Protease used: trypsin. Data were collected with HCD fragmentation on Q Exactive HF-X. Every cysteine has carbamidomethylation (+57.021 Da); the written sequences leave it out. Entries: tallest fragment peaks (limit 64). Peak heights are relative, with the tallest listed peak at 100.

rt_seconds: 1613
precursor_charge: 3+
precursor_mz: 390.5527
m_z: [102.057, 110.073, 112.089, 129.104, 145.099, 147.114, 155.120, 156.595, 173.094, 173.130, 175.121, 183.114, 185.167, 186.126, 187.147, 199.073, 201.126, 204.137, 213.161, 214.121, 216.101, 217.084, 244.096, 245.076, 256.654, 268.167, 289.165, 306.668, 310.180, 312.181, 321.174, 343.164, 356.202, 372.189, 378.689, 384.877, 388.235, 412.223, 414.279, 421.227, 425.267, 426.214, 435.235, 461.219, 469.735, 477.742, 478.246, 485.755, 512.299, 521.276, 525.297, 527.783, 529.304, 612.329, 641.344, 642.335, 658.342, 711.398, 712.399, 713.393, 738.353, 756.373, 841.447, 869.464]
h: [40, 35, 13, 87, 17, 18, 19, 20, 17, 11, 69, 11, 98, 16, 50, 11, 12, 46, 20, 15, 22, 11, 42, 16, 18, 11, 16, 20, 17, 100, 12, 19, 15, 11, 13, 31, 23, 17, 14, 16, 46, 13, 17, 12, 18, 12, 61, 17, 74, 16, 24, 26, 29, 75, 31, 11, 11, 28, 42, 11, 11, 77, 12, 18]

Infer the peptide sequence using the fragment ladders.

The neutral mass calculated from the precursor m/z 390.5527 and charge 3+ is 1168.636 Da.

y ladder as read from the C-terminus, with water plus a proton (19.018) as the base:
y1 175.121: +156.103 = R
y2 312.181: +137.060 = H
y3 425.267: +113.086 = L/I
y4 512.299: +87.032 = S
y5 641.344: +129.045 = E
y6 756.373: +115.029 = D
y7 869.464: +113.091 = L/I
From the last y ion to the whole peptide (MH+): 300.18 = a gap (residues unknown)

b-ion series, N-terminus onward, starting at 1.007 (a proton):
b? 414.279: +413.272 = a gap (residues unknown)
b? 529.304: +115.025 = D
b? 658.342: +129.038 = E

Sequence with mass gaps: [gap 300.18]LDESLHR. Any L could be I.

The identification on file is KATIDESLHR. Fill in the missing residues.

300.18 = KAT (calculated 300.180)
Whole peptide: calculated 1168.620 Da, measured 1168.636.

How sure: secure, 99%
Identified fragments: immonium E = 102.06; immonium H = 110.07; immonium R-NH3 = 112.09; y2++ = 156.60; y1 = 175.12; b2-NH3 = 183.11; y4++ = 256.65; y2 = 312.18; y5++ = 321.17; y6++ = 378.69; precursor-NH3+++ = 384.88; b4 = 414.28; b8-NH3++ = 421.23; y3 = 425.27; y7++ = 435.24; y8++ = 485.76; y4 = 512.30; y9++ = 521.28; b5 = 529.30; y5 = 641.34; b6 = 658.34; y6-H2O = 738.35; y6 = 756.37; b8-NH3 = 841.45; y7 = 869.46
Apparently also in the isolation window: IVNEVSHVNR (3+, m/z 389.55): b2 = 213.16; y2 = 289.17; y3 = 388.24; y4 = 525.30; y5 = 612.33; y6 = 711.40